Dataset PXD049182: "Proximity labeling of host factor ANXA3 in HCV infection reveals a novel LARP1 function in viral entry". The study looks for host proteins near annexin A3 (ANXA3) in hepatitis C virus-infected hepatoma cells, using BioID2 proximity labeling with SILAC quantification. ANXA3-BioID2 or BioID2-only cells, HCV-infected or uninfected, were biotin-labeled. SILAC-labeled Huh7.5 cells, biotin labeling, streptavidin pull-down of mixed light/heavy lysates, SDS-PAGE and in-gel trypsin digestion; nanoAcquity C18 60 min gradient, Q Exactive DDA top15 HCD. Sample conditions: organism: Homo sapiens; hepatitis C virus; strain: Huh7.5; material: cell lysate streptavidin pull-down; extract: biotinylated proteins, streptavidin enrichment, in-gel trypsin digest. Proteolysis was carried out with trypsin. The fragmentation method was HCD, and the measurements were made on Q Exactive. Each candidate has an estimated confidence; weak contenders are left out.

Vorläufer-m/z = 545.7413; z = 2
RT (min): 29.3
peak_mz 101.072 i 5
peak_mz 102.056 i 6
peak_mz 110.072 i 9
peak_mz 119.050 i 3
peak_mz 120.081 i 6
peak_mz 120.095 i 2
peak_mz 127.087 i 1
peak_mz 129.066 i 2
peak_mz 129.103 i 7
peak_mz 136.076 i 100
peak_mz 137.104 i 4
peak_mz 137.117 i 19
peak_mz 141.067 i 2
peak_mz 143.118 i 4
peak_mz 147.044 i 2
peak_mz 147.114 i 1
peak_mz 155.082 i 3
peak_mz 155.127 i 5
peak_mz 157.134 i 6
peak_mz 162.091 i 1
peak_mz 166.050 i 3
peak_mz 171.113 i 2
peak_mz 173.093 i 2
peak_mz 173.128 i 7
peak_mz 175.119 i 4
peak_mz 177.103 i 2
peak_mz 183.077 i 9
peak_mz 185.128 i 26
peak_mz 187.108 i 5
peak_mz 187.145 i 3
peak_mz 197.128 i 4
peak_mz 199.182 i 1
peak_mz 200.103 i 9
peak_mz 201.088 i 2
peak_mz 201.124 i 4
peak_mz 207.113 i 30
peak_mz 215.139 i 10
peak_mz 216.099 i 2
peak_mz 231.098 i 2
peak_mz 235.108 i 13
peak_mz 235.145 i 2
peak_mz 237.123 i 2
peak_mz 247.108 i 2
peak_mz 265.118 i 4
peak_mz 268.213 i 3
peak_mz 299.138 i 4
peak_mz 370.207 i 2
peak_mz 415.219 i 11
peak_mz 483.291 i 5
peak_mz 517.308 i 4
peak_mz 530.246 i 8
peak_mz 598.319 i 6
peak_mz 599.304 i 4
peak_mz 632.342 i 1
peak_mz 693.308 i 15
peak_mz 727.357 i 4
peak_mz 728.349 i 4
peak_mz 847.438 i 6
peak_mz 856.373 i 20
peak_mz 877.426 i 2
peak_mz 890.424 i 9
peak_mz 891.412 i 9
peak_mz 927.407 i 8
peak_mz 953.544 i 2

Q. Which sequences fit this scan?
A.
1. YAYYDTER(+10)	0.99

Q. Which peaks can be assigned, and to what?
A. 136.08 = Y immonium | 207.11 = a2 | 185.13 = y1 | 856.37 = y6 | 693.31 = y5 | 235.11 = b2 | 415.22 = y3 | 927.41 = y7 | 530.25 = y4 | 102.06 = E immonium | 231.10 = internal TE

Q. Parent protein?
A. Eukaryotic translation initiation factor 3 subunit F (EIF3F, O00303, Homo sapiens), residues 239 to 246.